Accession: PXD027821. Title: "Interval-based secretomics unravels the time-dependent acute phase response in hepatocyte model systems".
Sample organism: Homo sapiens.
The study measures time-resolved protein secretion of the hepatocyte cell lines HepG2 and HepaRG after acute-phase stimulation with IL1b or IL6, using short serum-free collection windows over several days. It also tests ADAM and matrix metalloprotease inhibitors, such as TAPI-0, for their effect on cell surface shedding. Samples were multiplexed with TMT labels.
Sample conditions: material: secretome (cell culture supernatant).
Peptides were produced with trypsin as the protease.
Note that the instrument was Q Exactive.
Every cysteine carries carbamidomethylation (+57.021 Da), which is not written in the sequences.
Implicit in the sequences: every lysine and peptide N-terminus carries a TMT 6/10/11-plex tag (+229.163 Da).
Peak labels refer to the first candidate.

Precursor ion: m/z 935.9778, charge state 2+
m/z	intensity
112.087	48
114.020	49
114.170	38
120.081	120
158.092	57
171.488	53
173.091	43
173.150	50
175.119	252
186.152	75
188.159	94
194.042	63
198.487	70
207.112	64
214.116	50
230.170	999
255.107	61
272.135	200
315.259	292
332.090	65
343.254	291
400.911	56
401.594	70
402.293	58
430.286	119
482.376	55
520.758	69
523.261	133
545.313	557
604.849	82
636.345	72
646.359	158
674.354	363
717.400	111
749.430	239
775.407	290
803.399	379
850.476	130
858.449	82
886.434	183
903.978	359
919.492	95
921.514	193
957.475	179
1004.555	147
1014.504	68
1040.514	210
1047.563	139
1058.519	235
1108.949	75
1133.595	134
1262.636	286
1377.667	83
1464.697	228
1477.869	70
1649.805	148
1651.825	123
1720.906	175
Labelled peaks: Imm-R-NH3 = 112.087, Imm-F = 120.081, y_1-NH3 = 158.092, y_1 = 175.119, tag ion = 230.170, y_2-NH3 = 272.135, a_1 = 315.259, b_1 = 343.254, a_2 = 402.293, b_2 = 430.286, y_4 = 523.261, b_3 = 545.313, y_5 = 636.345, a_4 = 646.359, b_4 = 674.354, y_6 = 749.430, a_5 = 775.407, b_5 = 803.399, y_7 = 850.476, b_6-CH4SO = 886.434, parent-CH4SO^2 = 903.978, y_8 = 921.514, b_7-CH4SO = 957.475, y_9-CH4SO = 1004.555, b_8-CH4SO = 1058.519, y_10-CH4SO = 1133.595, y_11-CH4SO = 1262.636, y_12-CH4SO = 1377.667, y_13-CH4SO = 1464.697
Match: LSDEEM[Oxidation]ATILSFNR, secure, 99%
Modified residues: oxidation on M6 | Elemental formula: C77[13C]4H132N19[15N]O28S | Theoretical neutral mass: 1869.9345 Da | Error: +3.5 ppm | Bond coverage: 11 of 13 | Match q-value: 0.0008 | Observed mass: 1869.941 Da | Order taken from the database: S11-N13